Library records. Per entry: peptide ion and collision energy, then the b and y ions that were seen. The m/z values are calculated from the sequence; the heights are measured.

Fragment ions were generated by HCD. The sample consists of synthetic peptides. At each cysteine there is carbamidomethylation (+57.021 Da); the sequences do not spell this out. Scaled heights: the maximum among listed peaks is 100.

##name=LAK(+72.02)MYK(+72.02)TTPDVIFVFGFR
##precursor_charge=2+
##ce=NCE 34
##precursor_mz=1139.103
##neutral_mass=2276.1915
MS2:
175.119|49 y_1
379.209|9 y_3
385.245|100 b_3
516.285|13 b_4
526.277|18 y_4
625.346|23 y_5
772.414|23 y_6
984.567|46 y_8
1196.646|91 y_10
1297.694|32 y_11
1398.742|86 y_12
1598.858|25 y_13
1761.921|20 y_14
//

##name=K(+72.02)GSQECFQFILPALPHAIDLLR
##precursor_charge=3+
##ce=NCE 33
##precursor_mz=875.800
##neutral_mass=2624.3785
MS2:
175.119|19 y_1
258.145|24 b_2
288.203|7 y_2
345.177|13 b_3
401.287|18 y_3
419.251|12 y_7(2+)
467.777|25 y_8(2+)
516.314|38 y_4
608.364|29 y_11(2+)
700.435|10 y_6
837.494|11 y_7
934.547|80 y_8
1215.721|100 y_11
1328.805|30 y_12
//

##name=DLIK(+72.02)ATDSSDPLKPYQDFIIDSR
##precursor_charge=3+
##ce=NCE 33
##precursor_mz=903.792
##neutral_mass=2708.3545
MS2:
175.119|8 y_1
229.118|33 b_2
262.151|44 y_2
342.202|9 b_3
377.178|5 y_3
490.262|5 y_4
542.318|4 b_4
603.346|4 y_5
613.356|2 b_5
627.312|3 y_10(2+)
691.359|9 y_11(2+)
750.414|14 y_6
796.428|17 y_13(2+)
865.441|8 y_7
897.457|3 y_15(2+)
940.973|9 y_16(2+)
993.500|7 y_8
998.487|6 y_17(2+)
1049.010|14 y_18(2+)
1084.529|27 y_19(2+)
1156.563|7 y_9
1184.587|16 y_20(2+)
1241.129|3 y_21(2+)
1253.616|100 y_10
1381.711|8 y_11
1494.795|2 y_12
1591.848|12 y_13
//

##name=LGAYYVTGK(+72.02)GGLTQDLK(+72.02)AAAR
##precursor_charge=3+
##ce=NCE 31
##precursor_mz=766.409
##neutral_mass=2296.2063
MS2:
171.113|68 b_2
175.119|88 y_1
242.150|44 b_3
246.156|58 y_2
294.677|3 y_5(2+)
317.193|52 y_3
351.219|10 y_6(2+)
388.230|80 y_4
405.213|25 b_4
408.732|6 y_7(2+)
472.762|1 y_8(2+)
523.285|10 y_9(2+)
568.277|45 b_5
570.290|10 b_11(2+)
588.346|68 y_5
608.338|2 y_11(2+)
667.345|20 b_6
701.430|81 y_6
736.907|10 y_13(2+)
741.385|4 b_14(2+)
815.942|1 y_15(2+)
816.457|100 y_7
825.414|11 b_8
944.516|68 y_8
1025.530|13 b_9
1026.536|13 b_19(2+)
1028.539|18 y_18(2+)
1045.564|79 y_9
1139.573|23 b_11
1158.648|11 y_10
1215.669|10 y_11
1252.657|2 b_12
1272.691|38 y_12
1353.705|1 b_13
1529.828|2 y_14
1709.875|3 b_16
1729.944|1 y_16
//

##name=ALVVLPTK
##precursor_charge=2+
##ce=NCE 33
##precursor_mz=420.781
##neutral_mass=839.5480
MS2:
147.113|20 y_1
185.128|34 b_2
248.160|14 y_2
284.197|6 b_3
345.213|100 y_3
458.297|26 y_4
557.366|15 y_5
656.434|18 y_6
//

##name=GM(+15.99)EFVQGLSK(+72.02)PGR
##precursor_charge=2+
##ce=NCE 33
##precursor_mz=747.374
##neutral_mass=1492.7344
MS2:
175.119|27 y_1
205.064|7 b_2
232.140|2 y_2
329.193|100 y_3
334.107|8 b_3
457.756|3 y_8(2+)
481.175|2 b_4
507.291|3 y_9(2+)
529.309|4 y_4
616.341|8 y_5
786.447|18 y_7
914.505|24 y_8
1013.574|15 y_9
1160.642|7 y_10
1289.685|3 y_11
//

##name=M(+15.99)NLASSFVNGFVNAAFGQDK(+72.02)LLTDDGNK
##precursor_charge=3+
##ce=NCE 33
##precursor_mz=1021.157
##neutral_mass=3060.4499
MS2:
147.113|31 y_1
262.086|52 b_2
375.170|70 b_3
446.207|28 b_4
548.231|37 y_5
649.279|92 y_6
762.363|65 y_7
875.447|66 y_8
1075.563|38 y_9
1190.590|49 y_10
1375.670|100 y_12
1593.776|31 y_14
//

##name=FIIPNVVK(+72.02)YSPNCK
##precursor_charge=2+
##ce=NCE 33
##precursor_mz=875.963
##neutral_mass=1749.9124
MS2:
147.113|2 y_1
261.160|100 b_2
374.244|4 b_3
471.297|1 b_4
684.408|1 b_6
//

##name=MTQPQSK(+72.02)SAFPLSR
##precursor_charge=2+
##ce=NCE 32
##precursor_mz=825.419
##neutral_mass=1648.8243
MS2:
175.119|47 y_1
233.095|13 b_2
262.151|22 y_2
361.154|15 b_3
375.235|11 y_3
472.288|62 y_4
619.356|16 y_5
645.346|71 y_11(2+)
690.393|9 y_6
777.425|34 y_7
960.445|3 b_8
977.541|11 y_8
1064.573|43 y_9
1178.551|6 b_10
1192.632|27 y_10
1289.685|100 y_11
1417.743|5 y_12
//

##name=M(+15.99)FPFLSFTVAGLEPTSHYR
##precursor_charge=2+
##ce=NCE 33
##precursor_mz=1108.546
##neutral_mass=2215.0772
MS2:
175.119|13 y_1
295.111|34 b_2
338.182|8 y_2
392.164|21 b_3
475.241|16 y_3
539.232|10 b_4
562.273|12 y_4
652.316|7 b_5
739.348|4 b_6
760.374|100 y_6
889.416|24 y_7
1002.500|12 y_8
1059.522|75 y_9
1130.559|88 y_10
1229.627|42 y_11
1330.675|52 y_12
1477.743|34 y_13
1564.775|74 y_14
1677.859|20 y_15
1824.928|6 y_16
1921.981|13 y_17
//